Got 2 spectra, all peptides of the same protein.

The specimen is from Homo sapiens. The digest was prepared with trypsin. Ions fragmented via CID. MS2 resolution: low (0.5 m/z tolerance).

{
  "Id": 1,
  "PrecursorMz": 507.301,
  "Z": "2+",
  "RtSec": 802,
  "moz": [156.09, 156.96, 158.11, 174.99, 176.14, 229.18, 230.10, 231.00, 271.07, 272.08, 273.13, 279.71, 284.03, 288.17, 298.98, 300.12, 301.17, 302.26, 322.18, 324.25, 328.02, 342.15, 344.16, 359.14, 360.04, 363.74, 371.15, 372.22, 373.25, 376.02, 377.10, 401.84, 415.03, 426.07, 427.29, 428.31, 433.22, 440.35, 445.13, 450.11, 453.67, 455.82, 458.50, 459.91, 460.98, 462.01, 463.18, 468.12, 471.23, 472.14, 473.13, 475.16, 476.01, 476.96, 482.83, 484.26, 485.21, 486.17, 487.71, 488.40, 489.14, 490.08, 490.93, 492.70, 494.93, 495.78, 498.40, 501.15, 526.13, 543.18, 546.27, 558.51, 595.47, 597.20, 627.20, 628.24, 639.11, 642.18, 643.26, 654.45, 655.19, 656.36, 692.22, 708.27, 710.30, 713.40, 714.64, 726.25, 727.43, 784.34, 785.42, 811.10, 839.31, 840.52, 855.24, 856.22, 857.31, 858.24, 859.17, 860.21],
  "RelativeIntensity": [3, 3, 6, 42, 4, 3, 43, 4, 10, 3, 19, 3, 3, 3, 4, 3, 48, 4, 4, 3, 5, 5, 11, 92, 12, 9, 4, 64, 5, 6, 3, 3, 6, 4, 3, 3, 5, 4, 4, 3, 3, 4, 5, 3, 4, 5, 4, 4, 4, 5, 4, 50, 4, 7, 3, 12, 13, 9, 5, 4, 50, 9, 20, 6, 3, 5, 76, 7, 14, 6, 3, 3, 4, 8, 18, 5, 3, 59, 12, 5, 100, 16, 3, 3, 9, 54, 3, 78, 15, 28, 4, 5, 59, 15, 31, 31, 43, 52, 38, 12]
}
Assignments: 174.99 (y1); 288.17 (y2); 359.14 (y3); 642.18 (y6); 713.40 (y7); 301.17 (b1); 372.22 (b2); 526.13 (b4); 655.19 (b5); 726.25 (b6); 839.31 (b7); 271.07 (y2-NH3); 708.27 (b6-H2O); 273.13 (a1); 344.16 (a2); 498.40 (precursor-H2O(2+)); 360.04 (y3 iso1); 373.25 (b2 iso1); 643.26 (y6 iso1); 656.36 (b5 iso1); 727.43 (b6 iso1)
Putative peptide: [TMT6plex]-AAPGEALR
Assignment confidence: very strong, 99%

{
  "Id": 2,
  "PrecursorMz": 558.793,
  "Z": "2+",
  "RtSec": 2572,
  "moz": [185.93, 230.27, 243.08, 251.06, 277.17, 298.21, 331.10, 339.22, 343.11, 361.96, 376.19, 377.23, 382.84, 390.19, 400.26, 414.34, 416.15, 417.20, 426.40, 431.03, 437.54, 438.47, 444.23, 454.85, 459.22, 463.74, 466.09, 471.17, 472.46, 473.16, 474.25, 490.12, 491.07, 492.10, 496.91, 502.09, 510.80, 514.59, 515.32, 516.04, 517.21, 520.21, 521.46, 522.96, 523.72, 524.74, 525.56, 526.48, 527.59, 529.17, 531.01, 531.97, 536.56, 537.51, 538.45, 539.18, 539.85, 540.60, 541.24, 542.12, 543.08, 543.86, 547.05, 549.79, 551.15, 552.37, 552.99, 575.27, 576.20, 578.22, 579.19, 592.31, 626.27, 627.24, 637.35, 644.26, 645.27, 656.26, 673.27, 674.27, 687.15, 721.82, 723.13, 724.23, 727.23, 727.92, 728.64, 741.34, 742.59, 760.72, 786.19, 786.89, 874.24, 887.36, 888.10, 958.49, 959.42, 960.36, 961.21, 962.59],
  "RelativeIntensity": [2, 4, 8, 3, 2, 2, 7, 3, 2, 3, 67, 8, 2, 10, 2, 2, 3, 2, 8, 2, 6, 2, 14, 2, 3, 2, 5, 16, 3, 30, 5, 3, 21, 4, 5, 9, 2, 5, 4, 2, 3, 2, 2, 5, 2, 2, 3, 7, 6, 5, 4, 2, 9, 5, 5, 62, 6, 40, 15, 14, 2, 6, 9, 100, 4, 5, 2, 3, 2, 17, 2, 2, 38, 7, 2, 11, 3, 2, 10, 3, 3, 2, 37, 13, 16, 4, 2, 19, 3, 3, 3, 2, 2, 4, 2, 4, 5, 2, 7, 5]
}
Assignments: 376.19 (y1); 539.18 (y2); 626.27 (y3); 727.23 (y4); 502.09 (y6(2+)); 243.08 (b2); 390.19 (b3); 491.07 (b4); 578.22 (b5); 741.34 (b6); 473.16 (b4-H2O); 723.13 (b6-H2O); 549.79 (precursor-H2O(2+)); 377.23 (y1 iso1); 474.25 (b4-H2O iso1); 492.10 (b4 iso1); 579.19 (b5 iso1); 627.24 (y3 iso1); 724.23 (b6-H2O iso1)
Putative peptide: [Acetyl]-AEFTSYK[TMT6plex]
Assignment confidence: very strong, 99%

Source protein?
Leucine zipper protein 1 (LUZP1, Q86V48).

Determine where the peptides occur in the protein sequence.
AEFTSYK (2-8), AAPGEALR (808-815).

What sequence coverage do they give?
The sequence coverage is 15 of 1076 residues, equal to 1%.